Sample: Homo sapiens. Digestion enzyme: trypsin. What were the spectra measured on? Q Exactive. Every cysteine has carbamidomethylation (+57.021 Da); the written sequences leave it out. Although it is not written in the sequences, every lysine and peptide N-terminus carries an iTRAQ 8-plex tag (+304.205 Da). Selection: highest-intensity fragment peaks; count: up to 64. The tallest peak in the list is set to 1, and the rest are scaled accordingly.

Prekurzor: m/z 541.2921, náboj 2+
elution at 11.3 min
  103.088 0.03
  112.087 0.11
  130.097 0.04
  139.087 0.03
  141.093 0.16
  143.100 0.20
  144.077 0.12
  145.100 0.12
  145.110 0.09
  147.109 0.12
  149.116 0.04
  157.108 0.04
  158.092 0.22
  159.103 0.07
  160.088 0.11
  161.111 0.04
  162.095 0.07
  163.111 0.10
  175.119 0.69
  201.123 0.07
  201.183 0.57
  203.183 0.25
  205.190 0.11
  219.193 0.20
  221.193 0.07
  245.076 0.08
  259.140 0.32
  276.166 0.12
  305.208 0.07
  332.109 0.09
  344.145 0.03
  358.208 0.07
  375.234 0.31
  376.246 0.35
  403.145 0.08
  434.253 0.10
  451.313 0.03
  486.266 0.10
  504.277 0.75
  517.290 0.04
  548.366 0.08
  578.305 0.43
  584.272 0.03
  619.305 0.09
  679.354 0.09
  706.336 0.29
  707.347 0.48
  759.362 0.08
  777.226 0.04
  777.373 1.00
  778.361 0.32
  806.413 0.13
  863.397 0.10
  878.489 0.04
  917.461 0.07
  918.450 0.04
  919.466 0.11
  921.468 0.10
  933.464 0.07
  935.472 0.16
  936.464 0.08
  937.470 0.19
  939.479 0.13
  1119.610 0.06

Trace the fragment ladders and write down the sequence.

The precursor appears at m/z 541.2921 with charge 2+; its neutral mass is 1080.570 Da.

y series from the C-terminal end, starting value H2O + H+ (19.018):
y1 175.119: +156.101 = R
y2 276.166: +101.047 = T
y3 375.234: +99.068 = V
y4 504.277: +129.043 = E
y5 619.305: +115.028 = D
y6 706.336: +87.031 = S
Beyond the last y ion, up to the whole peptide (MH+): 375.24 = A with the terminal +304.21

b-ion ladder, read starting at the N-terminus, from a single proton (1.007):
b1 376.246: +375.239 = A with the terminal +304.21
b3 578.305: +202.059 = possibly A + M, or D + S
b4 707.347: +129.042 = E
b5 806.413: +99.066 = V
From the last b ion up to MH+ less water: 257.15 = possibly R + T

Matched peptide: ASDEVTR. Calculated mass: 1080.572 Da.

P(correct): 99%
Annotated peaks: 112.087 imm(R-NH3) | 157.108 y1-H2O | 158.092 y1-NH3 | 175.119 y1 | 201.123 internal-VT | 245.076 internal-DE | 259.140 y2-NH3 | 276.166 y2 | 332.109 internal-SDE | 344.145 internal-DEV | 358.208 y3-NH3 | 375.234 y3 | 376.246 b1 | 486.266 y4-H2O | 504.277 y4 | 578.305 b3 | 619.305 y5 | 679.354 a4 | 706.336 y6 | 707.347 b4 | 806.413 b5